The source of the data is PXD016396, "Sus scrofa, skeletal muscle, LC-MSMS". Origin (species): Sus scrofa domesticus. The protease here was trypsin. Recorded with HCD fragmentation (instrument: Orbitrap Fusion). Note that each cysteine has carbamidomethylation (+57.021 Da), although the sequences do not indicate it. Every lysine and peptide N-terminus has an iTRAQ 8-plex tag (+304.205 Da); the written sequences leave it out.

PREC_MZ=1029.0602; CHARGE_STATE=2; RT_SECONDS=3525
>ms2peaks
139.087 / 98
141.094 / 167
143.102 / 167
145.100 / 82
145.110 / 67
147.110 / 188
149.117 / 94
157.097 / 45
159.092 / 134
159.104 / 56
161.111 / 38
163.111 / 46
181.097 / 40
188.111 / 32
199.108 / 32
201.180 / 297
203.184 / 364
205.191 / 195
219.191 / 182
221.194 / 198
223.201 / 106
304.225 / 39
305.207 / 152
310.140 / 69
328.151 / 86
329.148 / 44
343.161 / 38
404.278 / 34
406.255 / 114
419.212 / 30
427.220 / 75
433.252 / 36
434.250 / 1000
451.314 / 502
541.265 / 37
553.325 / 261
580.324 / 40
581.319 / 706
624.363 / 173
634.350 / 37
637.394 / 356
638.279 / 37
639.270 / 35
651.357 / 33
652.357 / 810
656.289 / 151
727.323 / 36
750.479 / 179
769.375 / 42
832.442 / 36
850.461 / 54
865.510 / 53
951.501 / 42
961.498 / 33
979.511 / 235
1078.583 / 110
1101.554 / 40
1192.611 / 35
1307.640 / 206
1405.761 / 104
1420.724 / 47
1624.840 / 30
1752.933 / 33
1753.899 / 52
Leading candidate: EFAPTEVNDIWK
Probability correct: 0.99
Alternative assignments: none close
Formula: C81[13C]14H145N21[15N]2O27 | Precursor mass error: -1.6 ppm | Cleavages seen: 10 of 11 | Neutral mass: 2056.106 Da | Residues whose order the peaks leave open: P4-T5
Annotation: b1 = 434.250, b3 = 652.357, b2 = 581.319, y1 = 451.314, y2 = 637.394, a2 = 553.325, b6 = 979.511, b9 = 1307.640, y3 = 750.479, a3 = 624.363, internal PTEVND = 656.289, imm(W) = 159.092, a1 = 406.255, b7 = 1078.583, y9 = 1405.761, internal PTE = 328.151, internal PTEV = 427.220, internal PTE-H2O = 310.140, b5 = 850.461, y4 = 865.510, b10 = 1420.724, a6 = 951.501, internal PT-H2O = 181.097, internal EVN = 343.161, b3-H2O = 634.350, b5-H2O = 832.442, b8 = 1192.611, b6-H2O = 961.498, internal PT = 199.108